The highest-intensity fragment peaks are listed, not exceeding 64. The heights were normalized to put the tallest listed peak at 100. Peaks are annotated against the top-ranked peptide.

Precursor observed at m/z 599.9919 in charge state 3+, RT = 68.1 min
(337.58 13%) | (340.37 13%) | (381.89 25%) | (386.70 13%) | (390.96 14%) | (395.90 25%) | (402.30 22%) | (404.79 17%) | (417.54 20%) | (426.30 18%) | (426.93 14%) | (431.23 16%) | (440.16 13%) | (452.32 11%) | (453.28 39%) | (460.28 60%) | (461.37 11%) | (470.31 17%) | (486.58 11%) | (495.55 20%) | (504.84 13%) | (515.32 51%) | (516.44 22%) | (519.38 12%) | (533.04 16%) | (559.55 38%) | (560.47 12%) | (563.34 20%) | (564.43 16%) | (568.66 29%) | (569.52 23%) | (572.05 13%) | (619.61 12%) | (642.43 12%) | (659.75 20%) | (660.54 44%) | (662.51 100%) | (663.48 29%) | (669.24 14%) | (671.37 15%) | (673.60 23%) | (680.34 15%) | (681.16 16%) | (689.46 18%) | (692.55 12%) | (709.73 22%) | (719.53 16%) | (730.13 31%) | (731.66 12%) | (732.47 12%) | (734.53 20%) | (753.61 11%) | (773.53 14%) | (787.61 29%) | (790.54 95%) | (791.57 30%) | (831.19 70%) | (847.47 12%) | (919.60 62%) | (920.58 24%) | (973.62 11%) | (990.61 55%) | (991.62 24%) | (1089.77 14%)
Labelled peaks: 402.30: y3 +NIR | 515.32: y4 +L | 662.51: y5 +F | 790.54: y6 +Q | 919.60: y7 +E | 460.28: y7++ | 990.61: y8 +A | 1089.77: y9 +V | 673.60: y11++ +KQ | 730.13: y12++ +L | 787.61: y13++ +D | 831.19: y14++ +S | 453.28: b4 | 404.79: b7++ +KQV | 504.84: b9++ +AE | 642.43: b11++ +QF | 773.53: y6-NH3 | 973.62: y8-NH3 | 563.34: b5-H2O | 395.90: y6++ or b7-H2O++ | 516.44: y4 isotope | 663.48: y5 isotope | 791.57: y6 isotope | 920.58: y7 isotope | 991.62: y8 isotope
Proposed sequence: HSDLKQVAEQFLNIR (confidence 99%)
Mods: none; Chemical formula: C79H128N24O24; Monoisotopic mass: 1796.9533 Da; Precursor mass error: +0.3 ppm; Bond coverage: 11 of 14; Observed mass: 1796.954 Da

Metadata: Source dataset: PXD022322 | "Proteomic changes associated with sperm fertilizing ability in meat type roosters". organism=Gallus gallus. The sample: material: spermatozoa. Proteolysis was carried out with trypsin. Instrument of acquisition: LTQ Orbitrap Velos. Fragment m/z values are accurate only to about 0.5.